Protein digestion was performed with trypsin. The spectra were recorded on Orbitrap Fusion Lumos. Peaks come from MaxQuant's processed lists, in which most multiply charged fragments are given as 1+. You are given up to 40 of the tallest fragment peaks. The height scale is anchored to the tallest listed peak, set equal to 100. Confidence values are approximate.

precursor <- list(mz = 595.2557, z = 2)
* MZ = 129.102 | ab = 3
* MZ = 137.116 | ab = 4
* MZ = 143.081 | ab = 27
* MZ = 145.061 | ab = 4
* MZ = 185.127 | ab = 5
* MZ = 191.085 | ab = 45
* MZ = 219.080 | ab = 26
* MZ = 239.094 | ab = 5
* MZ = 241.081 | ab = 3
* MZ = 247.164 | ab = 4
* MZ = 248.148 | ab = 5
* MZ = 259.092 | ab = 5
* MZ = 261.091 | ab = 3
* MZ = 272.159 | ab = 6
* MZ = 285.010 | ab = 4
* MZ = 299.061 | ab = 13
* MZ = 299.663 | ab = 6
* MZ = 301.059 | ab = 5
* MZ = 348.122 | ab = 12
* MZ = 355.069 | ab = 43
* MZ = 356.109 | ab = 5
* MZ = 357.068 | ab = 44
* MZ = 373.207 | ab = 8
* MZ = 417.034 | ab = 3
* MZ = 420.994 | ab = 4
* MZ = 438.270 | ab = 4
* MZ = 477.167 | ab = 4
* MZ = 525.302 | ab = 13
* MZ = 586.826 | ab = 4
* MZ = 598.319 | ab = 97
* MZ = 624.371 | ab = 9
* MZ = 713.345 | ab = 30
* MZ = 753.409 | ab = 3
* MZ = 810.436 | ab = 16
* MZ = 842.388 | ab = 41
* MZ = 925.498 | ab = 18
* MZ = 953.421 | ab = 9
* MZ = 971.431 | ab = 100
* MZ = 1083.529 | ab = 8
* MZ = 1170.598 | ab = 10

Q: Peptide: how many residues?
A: Peptide length = 10 residues.

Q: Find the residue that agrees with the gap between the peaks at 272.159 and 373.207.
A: It works out to 101.048, which fits threonine (T) (residue mass 101.048).

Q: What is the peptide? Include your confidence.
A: SMEEDPQTSR[Label:13C(6)15N(4)] (prob. 99%)

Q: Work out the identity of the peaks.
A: 971.431 (y8); 598.319 (y5); 191.085 (a2); 842.388 (y7); 713.345 (y6); 219.080 (b2); 348.122 (b3); 953.421 (y8-18); 373.207 (y3); 299.663 (y5^2); 272.159 (y2); 185.127 (y1); 259.092 (int(EE)); 477.167 (b4); 261.091 (int(ME)); 241.081 (int(EE-18))

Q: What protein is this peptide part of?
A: DNA-dependent protein kinase catalytic subunit (PRKDC, P78527), residues 237 to 246.

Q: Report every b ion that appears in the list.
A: b2, b3 and b4.